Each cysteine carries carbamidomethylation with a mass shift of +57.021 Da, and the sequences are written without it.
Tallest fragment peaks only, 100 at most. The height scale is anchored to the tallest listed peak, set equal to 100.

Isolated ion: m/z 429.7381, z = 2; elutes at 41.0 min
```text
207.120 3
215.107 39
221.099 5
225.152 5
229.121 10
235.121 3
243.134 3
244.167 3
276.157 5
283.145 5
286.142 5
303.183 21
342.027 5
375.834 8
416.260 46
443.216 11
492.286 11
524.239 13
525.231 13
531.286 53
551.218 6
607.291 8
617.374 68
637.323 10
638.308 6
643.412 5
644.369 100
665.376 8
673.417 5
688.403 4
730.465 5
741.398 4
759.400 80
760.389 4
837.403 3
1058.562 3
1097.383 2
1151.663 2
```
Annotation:
b2	215.107
DL internal	229.121
y3	303.183
y4	416.260
b4	443.216
y5	531.286
y6	644.369
y7-H2O	741.398
y7	759.400
Call: VDLDIAGR
How sure: 85%
Other possibilities: VDIDIAGR (confidence 15%)
Mass alone cannot separate the I and L versions.
Modifications: none | Observed mass: 857.462 Da | Order not shown by the fragments: A6-R8

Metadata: The sample was prepared from Oncorhynchus mykiss. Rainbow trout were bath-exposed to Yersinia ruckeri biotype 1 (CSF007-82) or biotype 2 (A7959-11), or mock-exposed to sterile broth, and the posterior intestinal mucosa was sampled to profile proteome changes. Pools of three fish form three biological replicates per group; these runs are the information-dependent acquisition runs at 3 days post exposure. Enzyme: trypsin. The measurements were made on TripleTOF 5600.